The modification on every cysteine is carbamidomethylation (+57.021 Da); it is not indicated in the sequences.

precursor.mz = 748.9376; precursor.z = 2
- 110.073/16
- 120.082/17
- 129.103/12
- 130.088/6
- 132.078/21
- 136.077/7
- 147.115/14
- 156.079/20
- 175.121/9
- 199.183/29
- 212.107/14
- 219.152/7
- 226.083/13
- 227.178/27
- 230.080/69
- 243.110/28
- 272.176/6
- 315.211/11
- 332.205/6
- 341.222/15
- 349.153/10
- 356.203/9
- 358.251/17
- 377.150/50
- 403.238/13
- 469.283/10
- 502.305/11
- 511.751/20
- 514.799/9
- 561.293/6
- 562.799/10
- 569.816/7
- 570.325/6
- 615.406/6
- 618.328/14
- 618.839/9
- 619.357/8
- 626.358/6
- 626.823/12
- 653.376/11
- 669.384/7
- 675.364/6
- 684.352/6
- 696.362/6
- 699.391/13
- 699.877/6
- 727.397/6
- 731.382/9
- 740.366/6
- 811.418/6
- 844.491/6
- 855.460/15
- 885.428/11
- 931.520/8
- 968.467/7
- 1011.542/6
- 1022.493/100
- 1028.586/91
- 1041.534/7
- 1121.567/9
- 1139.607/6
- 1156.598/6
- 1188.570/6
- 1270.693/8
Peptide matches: {"ILNQPSTQIVANAK": 0.99}
Molecular formula: C65H113N19O21 | Backbone bonds with an ion: 7 of 13 | Protein match: Perilipin-2 (PLIN2, Q99541) | Location: 96-109 | Neutral mass: 1495.861 Da | Residues whose order the peaks leave open: P5-S6, T7-I9, A11-A13
Annotated peaks:
- 110.073/16 <?>
- 120.082/17 <?>
- 129.103/12 <y1-H2O>
- 130.088/6 <y1-NH3>
- 132.078/21 <?>
- 136.077/7 <?>
- 147.115/14 <y1>
- 156.079/20 <?>
- 175.121/9 <?>
- 199.183/29 <a2>
- 212.107/14 <?>
- 219.152/7 <?>
- 226.083/13 <?>
- 227.178/27 <b2>
- 230.080/69 <?>
- 243.110/28 <?>
- 272.176/6 <?>
- 315.211/11 <?>
- 332.205/6 <?>
- 341.222/15 <b3>
- 349.153/10 <?>
- 356.203/9 <?>
- 358.251/17 <?>
- 377.150/50 <?>
- 403.238/13 <y4>
- 469.283/10 <b4>
- 502.305/11 <y5>
- 511.751/20 <?>
- 514.799/9 <y10++>
- 561.293/6 <?>
- 562.799/10 <?>
- 569.816/7 <y11-H2O++>
- 570.325/6 <?>
- 615.406/6 <?>
- 618.328/14 <?>
- 618.839/9 <?>
- 619.357/8 <?>
- 626.358/6 <internal PSTQIV>
- 626.823/12 <?>
- 653.376/11 <b6>
- 669.384/7 <?>
- 675.364/6 <?>
- 684.352/6 <?>
- 696.362/6 <?>
- 699.391/13 <?>
- 699.877/6 <?>
- 727.397/6 <?>
- 731.382/9 <?>
- 740.366/6 <?>
- 811.418/6 <?>
- 844.491/6 <y8>
- 855.460/15 <?>
- 885.428/11 <?>
- 931.520/8 <?>
- 968.467/7 <?>
- 1011.542/6 <?>
- 1022.493/100 <?>
- 1028.586/91 <y10>
- 1041.534/7 <?>
- 1121.567/9 <?>
- 1139.607/6 <?>
- 1156.598/6 <?>
- 1188.570/6 <?>
- 1270.693/8 <y12>

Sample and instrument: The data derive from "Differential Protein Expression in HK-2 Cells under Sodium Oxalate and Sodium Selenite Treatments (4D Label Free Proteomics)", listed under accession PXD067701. The biological material was derived from Homo sapiens. Sample details: strain: HK-2; material: cells. Protein digestion was performed with trypsin. Fragmentation by HCD; spectra measured on Q Exactive.